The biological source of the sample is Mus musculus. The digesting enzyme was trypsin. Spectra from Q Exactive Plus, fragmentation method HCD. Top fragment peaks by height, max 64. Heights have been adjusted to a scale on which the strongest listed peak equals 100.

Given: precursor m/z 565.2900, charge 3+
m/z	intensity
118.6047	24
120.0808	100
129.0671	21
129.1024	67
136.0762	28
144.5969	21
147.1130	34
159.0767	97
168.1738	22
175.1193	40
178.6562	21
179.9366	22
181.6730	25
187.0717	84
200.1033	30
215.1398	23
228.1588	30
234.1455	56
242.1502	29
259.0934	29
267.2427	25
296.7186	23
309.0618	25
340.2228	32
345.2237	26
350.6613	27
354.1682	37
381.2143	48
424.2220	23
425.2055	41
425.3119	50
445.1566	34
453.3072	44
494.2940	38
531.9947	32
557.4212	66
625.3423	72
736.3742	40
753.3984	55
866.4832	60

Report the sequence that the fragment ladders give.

A neutral mass of 1692.848 Da follows from the precursor at m/z 565.2900 with charge 3+.

y series, read from the C-terminus, beginning at water plus a proton (19.018):
y1 147.1130: +128.0952 = K
y2 234.1455: +87.0325 = S
y3 381.2143: +147.0688 = F
y4 494.2940: +113.0797 = L/I
y5 625.3423: +131.0483 = M
y6 753.3984: +128.0561 = Q
y7 866.4832: +113.0848 = L/I
Step from the final y ion to the whole peptide (MH+): 827.37 = residues left unassigned

For the b series, read from the N-terminus and start from a proton (1.007):
b(n) 187.0717: +186.0644 = a gap, perhaps W, or A + D, or E + G
b(n) 445.1566: +258.0849 = perhaps E + E

The complement of y 866.4832 lies 383.22 from b 445.1566: residues left unassigned

The steps fix [186.0644][258.0849][383.22]LQMLFSK, where a mass stands for residues that they leave open. Leu and Ile weigh the same, so both are written L.

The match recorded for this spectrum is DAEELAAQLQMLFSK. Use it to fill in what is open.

186.0644 Da is DA, whose residues add up to 186.064.
258.0849 Da is EE, whose residues add up to 258.085.
383.22 Da is LAAQ, whose residues add up to 383.217.
The peptide's calculated mass is 1692.839 Da.

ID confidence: high, 99%
Peak annotations: y1 = 147.1130 | y2 = 234.1455 | y3 = 381.2143 | y4 = 494.2940 | y5 = 625.3423 | y6 = 753.3984 | y7 = 866.4832 | b2 = 187.0717 | b4 = 445.1566 | y1-H2O = 129.1024 | y6-NH3 = 736.3742 | a2 = 159.0767 | internal AQ = 200.1033 | internal QL = 242.1502 | internal EE = 259.0934 | immonium F = 120.0808